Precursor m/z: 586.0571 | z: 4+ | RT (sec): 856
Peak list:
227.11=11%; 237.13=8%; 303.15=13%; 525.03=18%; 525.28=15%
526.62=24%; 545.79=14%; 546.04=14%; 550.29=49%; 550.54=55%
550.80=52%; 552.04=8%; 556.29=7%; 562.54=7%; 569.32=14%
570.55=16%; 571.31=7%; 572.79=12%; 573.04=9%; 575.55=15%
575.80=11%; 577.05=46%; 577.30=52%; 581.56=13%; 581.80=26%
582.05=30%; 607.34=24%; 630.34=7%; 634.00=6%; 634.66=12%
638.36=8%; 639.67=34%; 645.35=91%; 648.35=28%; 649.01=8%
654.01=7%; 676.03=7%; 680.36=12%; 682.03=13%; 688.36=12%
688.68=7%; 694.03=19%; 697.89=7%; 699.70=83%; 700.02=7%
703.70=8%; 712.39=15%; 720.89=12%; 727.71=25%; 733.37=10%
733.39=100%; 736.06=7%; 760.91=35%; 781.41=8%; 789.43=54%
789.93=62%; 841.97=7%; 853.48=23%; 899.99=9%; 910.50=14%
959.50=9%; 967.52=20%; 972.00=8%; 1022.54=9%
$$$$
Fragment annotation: 227.11 -> b2-H2O, 303.15 -> y2, 525.03 -> y17^4+, 525.28 -> y17^4+ 13C, 526.62 -> y13^3+, 550.29 -> y18^4+, 550.54 -> y18^4+ 13C, 550.80 -> y18^4+ 13C2, 569.32 -> y14^3+, 581.56 -> precursor-H2O^4+, 581.80 -> precursor-NH3^4+, 582.05 -> precursor-NH3^4+ 13C, 607.34 -> y15^3+, 634.66 -> b16^3+, 645.35 -> y16^3+, 648.35 -> y10^2+, 680.36 -> b17^3+, 699.70 -> y17^3+, 712.39 -> y11^2+, 733.39 -> y18^3+, 760.91 -> y12^2+, 789.43 -> y13^2+, 789.93 -> y13^2+ 13C, 853.48 -> y14^2+, 910.50 -> y15^2+, 967.52 -> y16^2+
Candidates, best first:
1. (ac)-TTYNNKGPKPERGRFLHFH (confidence 99%)
Mods: acetylation on the N-terminus; Precursor mass error: +5.0 ppm; Intensity explained: 65%; Observed mass: 2340.199 Da; Order not fixed by the main ion series: P10-L16, F18-H19

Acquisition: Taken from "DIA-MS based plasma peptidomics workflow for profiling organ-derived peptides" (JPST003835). The sample originates from Mus musculus. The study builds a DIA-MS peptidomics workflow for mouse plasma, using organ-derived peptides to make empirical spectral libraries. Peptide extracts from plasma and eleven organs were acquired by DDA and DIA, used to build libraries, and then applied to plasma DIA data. Conditions of this sample: material: liver; extract: endogenous peptide extract. Protease treatment was omitted before the peptides were measured. Analysis was carried out on timsTOF HT.